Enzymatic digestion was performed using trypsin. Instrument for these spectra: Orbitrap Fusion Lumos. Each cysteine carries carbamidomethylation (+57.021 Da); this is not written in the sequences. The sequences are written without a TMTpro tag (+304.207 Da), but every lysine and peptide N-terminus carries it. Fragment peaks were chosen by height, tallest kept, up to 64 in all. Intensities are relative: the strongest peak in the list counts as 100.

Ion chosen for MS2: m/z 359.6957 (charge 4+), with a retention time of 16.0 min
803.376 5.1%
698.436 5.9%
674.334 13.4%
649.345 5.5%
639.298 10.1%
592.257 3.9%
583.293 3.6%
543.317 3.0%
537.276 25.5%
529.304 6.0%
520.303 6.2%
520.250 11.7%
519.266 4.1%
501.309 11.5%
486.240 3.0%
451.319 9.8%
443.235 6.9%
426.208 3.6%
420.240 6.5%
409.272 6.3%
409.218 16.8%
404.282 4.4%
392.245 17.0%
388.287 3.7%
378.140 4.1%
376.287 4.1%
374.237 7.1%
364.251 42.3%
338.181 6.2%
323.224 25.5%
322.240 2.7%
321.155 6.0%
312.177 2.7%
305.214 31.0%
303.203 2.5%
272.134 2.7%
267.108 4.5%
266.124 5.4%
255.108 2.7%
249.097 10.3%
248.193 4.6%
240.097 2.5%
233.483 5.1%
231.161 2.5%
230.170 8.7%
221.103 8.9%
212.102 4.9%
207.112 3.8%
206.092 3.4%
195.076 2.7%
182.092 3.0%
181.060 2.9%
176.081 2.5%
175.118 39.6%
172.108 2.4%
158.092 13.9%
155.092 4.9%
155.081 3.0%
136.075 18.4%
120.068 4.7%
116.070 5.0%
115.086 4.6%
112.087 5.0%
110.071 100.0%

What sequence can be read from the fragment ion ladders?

Neutral mass 1434.754 Da (precursor m/z 359.6957, 4+).

y-ion ladder, read starting at the C-terminus, from H2O plus a proton (19.018):
y1 175.118: +156.100 = R
y2 338.181: +163.063 = Y
y3 409.218: +71.037 = A
y4 537.276: +128.058 = Q
y5 674.334: +137.058 = H
y6 803.376: +129.042 = E
From the last y ion to the intact peptide (MH+): 632.38 = an unread stretch

Combined: (632.38 Da)EHQAYR. These steps give only the mass of each gap.

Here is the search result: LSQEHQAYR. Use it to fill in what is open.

[TMTpro]-LSQ accounts for the 632.38 gap (calc. 632.382).
Calculated mass 1434.754 Da; observed 1434.754 Da.

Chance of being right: 95%
Assigned peaks:
- 110.071: imm H
- 112.087: imm R-NH3
- 136.075: imm Y
- 158.092: y1-NH3
- 175.118: y1
- 249.097: int(EH-H2O)
- 266.124: int(HQ)
- 267.108: int(EH)
- 305.214: cleaved tag
- 321.155: y2-NH3
- 338.181: y2
- 409.218: y3
- 519.266: y4-H2O
- 520.250: y4-NH3
- 537.276: y4
- 674.334: y5
- 803.376: y6